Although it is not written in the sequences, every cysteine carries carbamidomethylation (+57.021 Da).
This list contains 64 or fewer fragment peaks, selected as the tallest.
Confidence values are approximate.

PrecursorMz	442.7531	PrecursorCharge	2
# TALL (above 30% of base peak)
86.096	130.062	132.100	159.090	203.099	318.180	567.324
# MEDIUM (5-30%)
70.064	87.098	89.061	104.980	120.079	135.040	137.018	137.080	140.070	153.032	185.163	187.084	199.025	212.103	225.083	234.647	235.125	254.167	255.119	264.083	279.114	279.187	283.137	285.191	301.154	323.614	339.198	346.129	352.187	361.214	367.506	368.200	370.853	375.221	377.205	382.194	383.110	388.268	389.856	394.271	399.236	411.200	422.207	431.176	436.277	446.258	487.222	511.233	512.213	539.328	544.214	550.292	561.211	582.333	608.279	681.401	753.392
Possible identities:
1) LK(+43.01)NPAWL [0.45]
2) (+43.01)-LKNPAWL [0.40]
Measured neutral mass: 883.492 Da
Fragment ions for the first candidate:
132.10,y1
318.18,y2
285.19,b2
399.24,b3
567.32,b5
377.21,b6++
550.29,b5-NH3
368.20,b6-H2O++
539.33,a5
212.10,internal NP
283.14,internal NPA
70.06,immonium P
86.10,immonium L/I
159.09,immonium W
87.10,immonium L/I isotope

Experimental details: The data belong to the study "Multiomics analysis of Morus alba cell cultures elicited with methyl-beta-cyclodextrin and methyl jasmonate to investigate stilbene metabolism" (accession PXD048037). The sample material stems from Morus alba. Experimental condition: material: suspension culture cells; extract: total protein, phenol extraction, tryptic digest. Proteins were proteolysed with trypsin. MS2 spectra: CID, acquired on 6550 iFunnel Q-TOF LC/MS.